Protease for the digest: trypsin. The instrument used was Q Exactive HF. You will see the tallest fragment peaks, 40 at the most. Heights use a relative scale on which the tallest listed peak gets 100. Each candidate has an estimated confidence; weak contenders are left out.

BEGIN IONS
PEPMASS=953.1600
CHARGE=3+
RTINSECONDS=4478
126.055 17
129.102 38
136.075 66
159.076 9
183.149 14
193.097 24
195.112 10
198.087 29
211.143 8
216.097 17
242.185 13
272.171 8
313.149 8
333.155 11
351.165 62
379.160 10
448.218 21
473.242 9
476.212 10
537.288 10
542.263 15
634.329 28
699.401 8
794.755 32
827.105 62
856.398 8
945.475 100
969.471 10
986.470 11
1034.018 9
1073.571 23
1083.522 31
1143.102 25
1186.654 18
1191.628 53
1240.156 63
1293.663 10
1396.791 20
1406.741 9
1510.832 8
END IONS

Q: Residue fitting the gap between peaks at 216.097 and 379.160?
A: Measured gap 163.063 versus residue mass 163.063: a match to tyrosine (Y).

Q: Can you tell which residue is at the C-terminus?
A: It is arginine (R).

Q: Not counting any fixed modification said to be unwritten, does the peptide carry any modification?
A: No modifications to list.

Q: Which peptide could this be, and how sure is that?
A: ASGYPPPSYQWLNPILKPVDTFNPR - 99%

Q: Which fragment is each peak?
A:
y8: 945.475
immonium Y: 136.075
y21(2+): 1240.156
a4: 351.165
y20(2+): 1191.628
b3-18: 198.087
y5: 634.329
y19(2+): 1143.102
y9: 1073.571
a5: 448.218
y12: 1396.791
y10: 1186.654
b3: 216.097
internal PI-28: 183.149
internal LK: 242.185
b4: 379.160
internal PP: 195.112
b5: 476.212
y9(2+): 537.288
b2: 159.076
y8(2+): 473.242
y13: 1510.832
y2: 272.171
internal PI: 211.143